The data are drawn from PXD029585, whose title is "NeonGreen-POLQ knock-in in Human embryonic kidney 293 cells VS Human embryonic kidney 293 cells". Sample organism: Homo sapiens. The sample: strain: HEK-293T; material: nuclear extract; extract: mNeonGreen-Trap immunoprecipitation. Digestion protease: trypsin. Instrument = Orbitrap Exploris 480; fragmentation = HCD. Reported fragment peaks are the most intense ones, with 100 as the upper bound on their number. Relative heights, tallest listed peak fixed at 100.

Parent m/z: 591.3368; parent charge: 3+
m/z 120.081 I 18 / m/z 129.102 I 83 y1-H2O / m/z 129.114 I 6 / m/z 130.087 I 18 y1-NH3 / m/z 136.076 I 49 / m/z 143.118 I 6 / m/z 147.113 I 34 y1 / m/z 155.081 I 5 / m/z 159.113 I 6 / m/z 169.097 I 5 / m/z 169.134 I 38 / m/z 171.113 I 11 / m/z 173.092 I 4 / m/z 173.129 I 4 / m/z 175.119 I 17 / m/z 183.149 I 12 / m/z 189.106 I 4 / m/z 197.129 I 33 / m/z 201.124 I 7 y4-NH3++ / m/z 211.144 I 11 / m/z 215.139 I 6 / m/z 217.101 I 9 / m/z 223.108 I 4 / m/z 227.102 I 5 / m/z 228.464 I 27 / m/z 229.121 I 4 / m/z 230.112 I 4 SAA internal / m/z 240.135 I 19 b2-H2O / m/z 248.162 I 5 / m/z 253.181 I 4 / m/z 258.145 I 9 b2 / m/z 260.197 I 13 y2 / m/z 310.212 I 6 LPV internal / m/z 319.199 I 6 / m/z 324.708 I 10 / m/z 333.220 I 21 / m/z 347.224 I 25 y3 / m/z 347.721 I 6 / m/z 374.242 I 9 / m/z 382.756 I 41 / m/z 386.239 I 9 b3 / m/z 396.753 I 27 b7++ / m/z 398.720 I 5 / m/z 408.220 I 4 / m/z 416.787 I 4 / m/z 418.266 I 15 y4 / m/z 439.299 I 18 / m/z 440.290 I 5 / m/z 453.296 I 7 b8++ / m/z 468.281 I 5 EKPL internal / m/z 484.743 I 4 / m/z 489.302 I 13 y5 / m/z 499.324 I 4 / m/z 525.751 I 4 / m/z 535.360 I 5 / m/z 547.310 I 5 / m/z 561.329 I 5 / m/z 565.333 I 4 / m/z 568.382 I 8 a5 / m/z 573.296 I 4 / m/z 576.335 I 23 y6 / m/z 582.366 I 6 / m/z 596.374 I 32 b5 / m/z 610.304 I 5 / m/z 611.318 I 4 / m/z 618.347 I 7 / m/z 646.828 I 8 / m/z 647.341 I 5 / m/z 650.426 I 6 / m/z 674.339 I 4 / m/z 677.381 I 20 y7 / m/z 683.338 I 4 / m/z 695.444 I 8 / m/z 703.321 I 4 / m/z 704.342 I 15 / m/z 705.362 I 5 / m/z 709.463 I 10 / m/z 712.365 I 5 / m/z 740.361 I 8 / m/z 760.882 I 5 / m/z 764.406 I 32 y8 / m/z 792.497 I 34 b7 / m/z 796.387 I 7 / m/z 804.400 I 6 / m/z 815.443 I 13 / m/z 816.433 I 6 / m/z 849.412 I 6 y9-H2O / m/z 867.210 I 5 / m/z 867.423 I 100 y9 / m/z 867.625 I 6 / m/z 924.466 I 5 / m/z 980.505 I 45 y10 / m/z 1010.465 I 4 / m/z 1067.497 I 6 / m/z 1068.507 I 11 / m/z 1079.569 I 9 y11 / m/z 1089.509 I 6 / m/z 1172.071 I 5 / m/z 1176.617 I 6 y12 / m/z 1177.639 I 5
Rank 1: KEKPLPVICSTSAASLK
Est. probability: 99%
Chemical formula: C78H138N20O24S; Calculated mass: 1770.9914 Da; Mass error: -1.6 ppm; Intensity explained: 48%; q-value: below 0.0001; Protein: Sex comb on midleg-like protein 2 (SCML2, Q9UQR0); Location: 316-332